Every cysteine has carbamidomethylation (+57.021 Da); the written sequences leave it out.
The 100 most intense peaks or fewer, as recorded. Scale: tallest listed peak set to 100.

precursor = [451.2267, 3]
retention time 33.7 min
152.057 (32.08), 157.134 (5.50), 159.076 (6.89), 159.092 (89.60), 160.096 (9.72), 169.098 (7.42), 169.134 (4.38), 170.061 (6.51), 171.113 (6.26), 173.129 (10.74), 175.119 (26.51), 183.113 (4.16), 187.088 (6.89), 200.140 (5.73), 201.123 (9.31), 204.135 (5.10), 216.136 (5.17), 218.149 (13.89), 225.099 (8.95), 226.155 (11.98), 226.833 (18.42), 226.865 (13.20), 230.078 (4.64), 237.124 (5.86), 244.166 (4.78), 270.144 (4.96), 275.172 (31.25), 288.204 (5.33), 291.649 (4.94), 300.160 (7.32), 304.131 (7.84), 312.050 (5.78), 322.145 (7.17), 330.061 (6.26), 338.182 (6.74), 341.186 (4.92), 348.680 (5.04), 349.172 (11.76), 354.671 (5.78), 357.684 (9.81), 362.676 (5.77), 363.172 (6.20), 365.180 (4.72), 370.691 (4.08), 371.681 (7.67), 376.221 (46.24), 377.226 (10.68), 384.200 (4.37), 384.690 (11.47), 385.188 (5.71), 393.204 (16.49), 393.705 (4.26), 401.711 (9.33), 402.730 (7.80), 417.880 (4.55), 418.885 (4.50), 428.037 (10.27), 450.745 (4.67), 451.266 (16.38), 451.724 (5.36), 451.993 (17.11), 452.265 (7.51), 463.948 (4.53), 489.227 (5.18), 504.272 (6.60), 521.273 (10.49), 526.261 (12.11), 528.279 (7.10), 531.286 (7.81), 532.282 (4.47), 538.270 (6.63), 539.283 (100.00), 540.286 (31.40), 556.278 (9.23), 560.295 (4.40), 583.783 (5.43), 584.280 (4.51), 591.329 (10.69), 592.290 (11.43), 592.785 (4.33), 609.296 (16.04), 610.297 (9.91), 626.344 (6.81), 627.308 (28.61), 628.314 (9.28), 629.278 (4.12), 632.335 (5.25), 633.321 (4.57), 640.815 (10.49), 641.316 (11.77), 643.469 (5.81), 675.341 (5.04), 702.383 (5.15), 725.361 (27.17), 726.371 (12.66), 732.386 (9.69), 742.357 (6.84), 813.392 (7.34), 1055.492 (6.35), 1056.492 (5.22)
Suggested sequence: APKDNTWYTGAK, 0.99
Chemical formula: C61H90N16O19
Calculated monoisotopic mass: 1350.6568 Da
Error: +1.1 ppm
Matched intensity: 50%
Backbone bonds with an ion: 8 of 11
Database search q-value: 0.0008
Source protein: Outer membrane protein A (ompA, P0A911)
Protein positions: 22-33
Organism: Escherichia coli
Order taken from the database: K3-N5, A11-K12
Assignments: 159.076 internal TG, 159.092 imm. W, 160.096 imm. W isotope, 169.098 b2, 200.140 y2-H2O, 201.123 y2-NH3, 218.149 y2, 226.155 internal PK, 230.078 internal DN, 270.144 y5++, 275.172 y3, 354.671 y6-NH3++, 376.221 y4, 377.226 y4 isotope, 521.273 y5-H2O, 526.261 b5, 539.283 y5, 540.286 y5 isotope, 583.783 y10-NH3++, 584.280 y10-NH3++ isotope, 592.290 y10++, 609.296 b6-H2O, 610.297 b6-H2O isotope, 627.308 b6, 628.314 b6 isotope, 640.815 y11++, 641.316 y11++ isotope, 725.361 y6, 813.392 b7

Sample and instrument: Sample species: Escherichia coli. The sample: material: cells. The proteins were cleaved with trypsin. MS2 fragmentation method: HCD.